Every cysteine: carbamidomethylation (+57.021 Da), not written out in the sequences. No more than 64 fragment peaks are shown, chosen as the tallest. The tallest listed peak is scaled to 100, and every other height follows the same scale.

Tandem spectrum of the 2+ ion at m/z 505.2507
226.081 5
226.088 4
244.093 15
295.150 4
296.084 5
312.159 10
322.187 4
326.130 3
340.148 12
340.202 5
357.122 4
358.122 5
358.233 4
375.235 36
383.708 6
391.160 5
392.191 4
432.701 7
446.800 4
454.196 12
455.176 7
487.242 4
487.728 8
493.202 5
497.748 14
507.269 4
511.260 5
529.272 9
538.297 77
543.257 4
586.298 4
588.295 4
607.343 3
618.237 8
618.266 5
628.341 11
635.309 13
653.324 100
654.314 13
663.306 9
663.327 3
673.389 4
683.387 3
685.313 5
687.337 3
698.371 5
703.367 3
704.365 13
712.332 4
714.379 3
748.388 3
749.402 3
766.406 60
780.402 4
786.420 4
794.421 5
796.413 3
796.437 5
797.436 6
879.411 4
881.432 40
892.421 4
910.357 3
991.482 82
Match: QDIDYLSR
Match probability: 99%
Modified residues: none; Elemental formula: C43H68N12O16; Calculated monoisotopic mass: 1008.4876 Da; Mass error: -0.8 ppm; Explained intensity: 54%; Precursor neutral mass: 1008.487 Da; Order taken from the database: L6-R8
Assignments:
mz,ion
226.08,b2-H2O+
244.09,b2+
340.15,b3-NH3+
375.24,y3+
383.71,y6++
432.70,y7-NH3++
454.20,b4-H2O+
455.18,b4-NH3+
538.30,y4+
618.24,b5-NH3+
635.31,y5-H2O+
653.32,y5+
748.39,y6-H2O+
766.41,y6+
881.43,y7+

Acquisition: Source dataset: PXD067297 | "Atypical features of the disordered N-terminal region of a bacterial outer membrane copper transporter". This one is from Caulobacter vibrioides NA1000. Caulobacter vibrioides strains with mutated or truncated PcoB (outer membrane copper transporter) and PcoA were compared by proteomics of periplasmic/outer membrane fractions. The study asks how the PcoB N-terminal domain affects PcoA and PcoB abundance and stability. Sample details: strain: NA1000; medium: PYE. Digestion enzyme: trypsin. Spectra from timsTOF Pro.